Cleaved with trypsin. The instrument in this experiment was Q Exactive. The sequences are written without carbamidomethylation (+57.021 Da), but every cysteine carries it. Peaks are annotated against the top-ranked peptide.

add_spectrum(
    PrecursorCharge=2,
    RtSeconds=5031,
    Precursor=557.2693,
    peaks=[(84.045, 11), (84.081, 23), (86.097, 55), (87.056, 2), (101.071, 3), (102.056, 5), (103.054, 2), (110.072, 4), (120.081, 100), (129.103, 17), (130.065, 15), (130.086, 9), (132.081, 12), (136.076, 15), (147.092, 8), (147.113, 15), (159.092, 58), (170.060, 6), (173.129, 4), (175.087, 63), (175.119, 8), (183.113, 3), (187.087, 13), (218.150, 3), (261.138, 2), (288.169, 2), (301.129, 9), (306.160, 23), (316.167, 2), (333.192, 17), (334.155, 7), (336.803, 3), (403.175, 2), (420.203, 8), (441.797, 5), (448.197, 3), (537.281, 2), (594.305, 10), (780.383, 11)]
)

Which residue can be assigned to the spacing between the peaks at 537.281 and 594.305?
The difference is 57.024, which corresponds to glycine (G), residue mass 57.021.

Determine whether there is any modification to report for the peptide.
The answer is no.

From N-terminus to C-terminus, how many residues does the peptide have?
The peptide has 8 residues.

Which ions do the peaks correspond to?
120.081 F immonium
159.092 W immonium
84.081 K-NH3 immonium
306.160 a2+
129.103 y1-H2O+
333.192 y2+
147.113 y1+
780.383 y6+
594.305 y5+
130.086 y1-NH3+
301.129 int(WGG)
334.155 b2+
448.197 int(WGGF)
316.167 y2-NH3+
537.281 y4+

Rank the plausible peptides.
1. FWWGGFWK 0.99

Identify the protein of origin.
ABC transporter C family member 1 (ABCC1, Q9C8G9), residues 302 to 309; number of other genes with the same peptide: 5.

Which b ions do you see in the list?
b2.

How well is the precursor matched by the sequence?
Error in ppm: +0.7 (calculated m/z 557.2689).

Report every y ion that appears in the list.
y1, y2, y4, y5 and y6.